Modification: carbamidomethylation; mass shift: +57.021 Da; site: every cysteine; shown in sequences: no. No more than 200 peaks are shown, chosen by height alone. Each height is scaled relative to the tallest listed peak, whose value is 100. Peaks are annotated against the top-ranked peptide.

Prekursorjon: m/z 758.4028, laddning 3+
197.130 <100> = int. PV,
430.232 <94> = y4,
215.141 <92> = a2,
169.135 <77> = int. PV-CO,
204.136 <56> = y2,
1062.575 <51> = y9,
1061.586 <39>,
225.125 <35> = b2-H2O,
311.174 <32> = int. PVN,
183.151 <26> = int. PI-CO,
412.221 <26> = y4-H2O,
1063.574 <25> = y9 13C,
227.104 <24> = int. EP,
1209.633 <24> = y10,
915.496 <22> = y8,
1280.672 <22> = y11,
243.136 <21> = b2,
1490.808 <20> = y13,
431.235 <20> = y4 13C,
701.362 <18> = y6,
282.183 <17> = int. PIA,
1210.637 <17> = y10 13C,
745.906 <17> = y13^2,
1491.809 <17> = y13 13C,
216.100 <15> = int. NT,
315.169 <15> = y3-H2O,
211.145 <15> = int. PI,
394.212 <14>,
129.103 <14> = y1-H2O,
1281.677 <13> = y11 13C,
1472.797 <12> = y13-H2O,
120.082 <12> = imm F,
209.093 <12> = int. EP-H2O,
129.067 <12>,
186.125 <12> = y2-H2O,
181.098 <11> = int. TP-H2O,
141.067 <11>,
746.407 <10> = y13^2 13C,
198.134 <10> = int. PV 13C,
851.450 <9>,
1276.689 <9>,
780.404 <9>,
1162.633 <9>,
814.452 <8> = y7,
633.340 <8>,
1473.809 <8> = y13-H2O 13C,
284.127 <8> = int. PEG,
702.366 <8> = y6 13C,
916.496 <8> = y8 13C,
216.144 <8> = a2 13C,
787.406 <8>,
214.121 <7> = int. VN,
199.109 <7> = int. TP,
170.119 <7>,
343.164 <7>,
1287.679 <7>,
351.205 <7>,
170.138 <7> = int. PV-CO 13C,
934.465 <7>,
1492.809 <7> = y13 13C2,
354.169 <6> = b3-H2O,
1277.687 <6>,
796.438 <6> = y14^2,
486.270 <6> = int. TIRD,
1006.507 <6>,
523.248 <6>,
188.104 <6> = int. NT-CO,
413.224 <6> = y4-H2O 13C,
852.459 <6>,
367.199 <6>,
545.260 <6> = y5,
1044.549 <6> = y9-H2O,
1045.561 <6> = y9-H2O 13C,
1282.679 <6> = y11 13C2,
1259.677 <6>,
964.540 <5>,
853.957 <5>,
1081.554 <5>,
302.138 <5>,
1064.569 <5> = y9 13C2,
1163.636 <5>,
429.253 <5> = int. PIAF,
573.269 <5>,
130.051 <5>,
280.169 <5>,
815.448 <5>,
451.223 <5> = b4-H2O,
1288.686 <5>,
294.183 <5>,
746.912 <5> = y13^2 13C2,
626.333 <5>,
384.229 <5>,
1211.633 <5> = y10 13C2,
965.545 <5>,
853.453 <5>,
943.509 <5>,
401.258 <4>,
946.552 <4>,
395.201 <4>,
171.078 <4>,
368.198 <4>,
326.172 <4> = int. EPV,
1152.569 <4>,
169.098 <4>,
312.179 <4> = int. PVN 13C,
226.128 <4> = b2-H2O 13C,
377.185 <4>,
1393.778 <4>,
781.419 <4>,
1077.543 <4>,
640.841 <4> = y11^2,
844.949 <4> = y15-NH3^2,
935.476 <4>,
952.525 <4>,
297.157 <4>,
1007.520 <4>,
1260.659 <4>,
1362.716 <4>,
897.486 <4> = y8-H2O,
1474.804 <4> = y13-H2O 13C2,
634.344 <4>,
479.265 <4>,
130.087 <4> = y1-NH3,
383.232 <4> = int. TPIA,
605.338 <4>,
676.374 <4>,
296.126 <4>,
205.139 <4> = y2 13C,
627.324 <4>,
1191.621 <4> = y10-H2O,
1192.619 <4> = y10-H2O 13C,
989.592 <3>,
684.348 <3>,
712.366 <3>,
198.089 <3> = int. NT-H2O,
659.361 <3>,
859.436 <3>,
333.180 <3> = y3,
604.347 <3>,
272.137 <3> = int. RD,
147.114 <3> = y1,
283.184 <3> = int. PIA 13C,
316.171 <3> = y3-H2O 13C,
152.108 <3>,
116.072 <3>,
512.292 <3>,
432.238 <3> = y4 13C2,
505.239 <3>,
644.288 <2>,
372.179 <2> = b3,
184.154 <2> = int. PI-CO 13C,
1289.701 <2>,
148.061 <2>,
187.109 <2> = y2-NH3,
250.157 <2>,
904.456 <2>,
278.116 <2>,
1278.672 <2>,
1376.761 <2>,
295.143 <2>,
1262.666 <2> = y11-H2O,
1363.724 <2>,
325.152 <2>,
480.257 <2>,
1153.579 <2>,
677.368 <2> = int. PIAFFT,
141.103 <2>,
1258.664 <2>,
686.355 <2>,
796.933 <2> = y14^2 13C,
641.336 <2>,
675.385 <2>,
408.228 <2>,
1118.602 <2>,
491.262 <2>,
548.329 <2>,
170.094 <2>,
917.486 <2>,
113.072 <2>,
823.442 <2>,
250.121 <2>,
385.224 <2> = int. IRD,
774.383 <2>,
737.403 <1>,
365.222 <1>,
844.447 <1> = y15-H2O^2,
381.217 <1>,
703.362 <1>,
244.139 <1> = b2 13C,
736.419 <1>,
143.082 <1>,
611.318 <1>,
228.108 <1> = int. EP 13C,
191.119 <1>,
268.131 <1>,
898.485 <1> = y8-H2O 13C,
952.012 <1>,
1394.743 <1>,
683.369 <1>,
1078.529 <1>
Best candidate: ELEPVNTPIAFFTIRDPEGK
Confidence: 99%
From protein: Protocadherin-20 (PCDH20, Q8N6Y1) | Residues: 443-462 | Taxon: Homo sapiens | Neutral mass: 2272.187 Da

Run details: Sample organism: Homo sapiens. Proteolytic enzyme: trypsin. Fragmentation: HCD.